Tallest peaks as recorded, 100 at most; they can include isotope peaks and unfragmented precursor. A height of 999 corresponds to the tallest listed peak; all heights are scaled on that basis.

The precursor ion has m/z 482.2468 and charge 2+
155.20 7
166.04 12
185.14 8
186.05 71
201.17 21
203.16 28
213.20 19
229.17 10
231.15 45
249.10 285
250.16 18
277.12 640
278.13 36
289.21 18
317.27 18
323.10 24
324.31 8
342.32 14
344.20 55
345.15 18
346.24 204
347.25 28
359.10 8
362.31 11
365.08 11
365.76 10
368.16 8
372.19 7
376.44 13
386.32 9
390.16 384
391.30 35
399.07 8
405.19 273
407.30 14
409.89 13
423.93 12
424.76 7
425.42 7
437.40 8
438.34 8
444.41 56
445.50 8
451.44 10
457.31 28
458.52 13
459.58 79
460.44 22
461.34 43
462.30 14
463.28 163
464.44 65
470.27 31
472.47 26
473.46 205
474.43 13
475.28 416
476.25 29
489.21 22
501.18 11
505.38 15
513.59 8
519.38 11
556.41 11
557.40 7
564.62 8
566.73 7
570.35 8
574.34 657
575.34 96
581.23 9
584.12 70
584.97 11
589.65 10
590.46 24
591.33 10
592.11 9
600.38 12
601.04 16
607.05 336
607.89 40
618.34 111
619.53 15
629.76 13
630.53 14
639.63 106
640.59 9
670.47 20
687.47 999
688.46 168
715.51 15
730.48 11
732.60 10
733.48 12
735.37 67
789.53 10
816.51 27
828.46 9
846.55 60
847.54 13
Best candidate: FEIVEGNR
Confidence: 99%
Alternatives: nothing close
Mods: none; Elemental formula: C42H66N12O14; Bonds covered: 5 of 7; Specificity: one end was not made by the enzyme; Residues whose order the peaks leave open: G6-R8
Peak annotations: 249.10 (a2), 277.12 (b2), 344.20 (y6++), 346.24 (y3), 390.16 (b3), 391.30 (b3 13C), 457.31 (y4-H2O), 461.34 (a4), 473.46 (p-H2O++), 475.28 (y4), 476.25 (y4 13C), 489.21 (b4), 574.34 (y5), 575.34 (y5 13C), 618.34 (b5), 619.53 (b5 13C), 670.47 (y6-NH3), 687.47 (y6), 688.46 (y6 13C), 816.51 (y7)

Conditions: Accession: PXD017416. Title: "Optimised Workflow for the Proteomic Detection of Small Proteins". Sample organism: Bacillus subtilis subsp. subtilis str. 168. Sample details: strain: 168 trp+; material: cells (intracellular proteins); extract: Arg-C digest; method: LTQ Orbitrap Elite, CID. Tandem mass spectra were obtained by CID. Fragments were measured at unit resolution, so match them within 0.5 m/z.